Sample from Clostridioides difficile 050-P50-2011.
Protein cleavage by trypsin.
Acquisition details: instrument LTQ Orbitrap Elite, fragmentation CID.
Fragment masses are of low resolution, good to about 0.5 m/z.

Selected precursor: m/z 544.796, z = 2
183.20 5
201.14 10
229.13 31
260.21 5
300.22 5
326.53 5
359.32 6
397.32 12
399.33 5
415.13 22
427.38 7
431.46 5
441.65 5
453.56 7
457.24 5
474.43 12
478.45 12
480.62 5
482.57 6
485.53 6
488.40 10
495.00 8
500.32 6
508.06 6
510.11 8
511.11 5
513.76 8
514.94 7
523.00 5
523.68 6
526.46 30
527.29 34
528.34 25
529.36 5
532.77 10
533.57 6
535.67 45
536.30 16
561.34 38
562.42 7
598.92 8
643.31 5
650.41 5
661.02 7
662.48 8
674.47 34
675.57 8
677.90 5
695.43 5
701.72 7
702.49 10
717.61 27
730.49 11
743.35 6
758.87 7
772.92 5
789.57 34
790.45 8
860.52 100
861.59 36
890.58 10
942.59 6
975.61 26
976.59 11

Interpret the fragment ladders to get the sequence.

The 2+ precursor ion, m/z 544.796, has neutral mass 1087.577 Da.

Take water plus a proton (19.018) as the start and read the y series from the C-terminus:
y2 260.21: +241.19 = perhaps K/Q + L/I (order unknown)
y3 359.32: +99.11 = V
y4 474.43: +115.11 = D
y5 561.34: +86.91 = S
y6 674.47: +113.13 = L/I
y7 789.57: +115.10 = D
y8 860.52: +70.95 = A
y9 975.61: +115.09 = D
Going from the last y ion to the whole peptide (MH+): 112.97 = L/I

b series, read from the N-terminus, beginning at a proton (1.007):
b2 229.13: +228.12 = perhaps D + L/I, or E + V, or M + P, or N + N (order unknown)
b3 300.22: +71.09 = A
b4 415.13: +114.91 = D
b? 730.49: +315.36 = perhaps E + W (order unknown)
b? 942.59: +212.10 = perhaps D + P, or L/I + V (order unknown)
Remainder from the last b ion to MH+ minus water: 127.98 = K/Q

b 942.59 plus y 260.21 differs from the neutral mass plus two protons by 113.21 = L/I

The match is the peptide IDADLSDVLK. Its calculated mass is 1087.576 Da. The steps do not tell L from I or K from Q, so the letters chosen there are not shown by the ladders.

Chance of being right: 0.99
Marked peaks:
- y2 +LK, 260.21
- y3 +V, 359.32
- y4 +D, 474.43
- y5 +S, 561.34
- y6 +L, 674.47
- y7 +D, 789.57
- y8 +A, 860.52
- y9 +D, 975.61
- y9(2+), 488.40
- b2 +ID, 229.13
- b3 +A, 300.22
- b4 +D, 415.13
- b7 +LSD, 730.49
- b9 +VL, 942.59
- y4-NH3, 457.24
- b4-H2O, 397.32
- a2, 201.14
- a5, 500.32
- a7, 702.49
- precursor-H2O(2+), 535.67
- y5+i, 562.42
- y6+i, 675.57
- y7+i, 790.45
- y8+i, 861.59
- y9+i, 976.59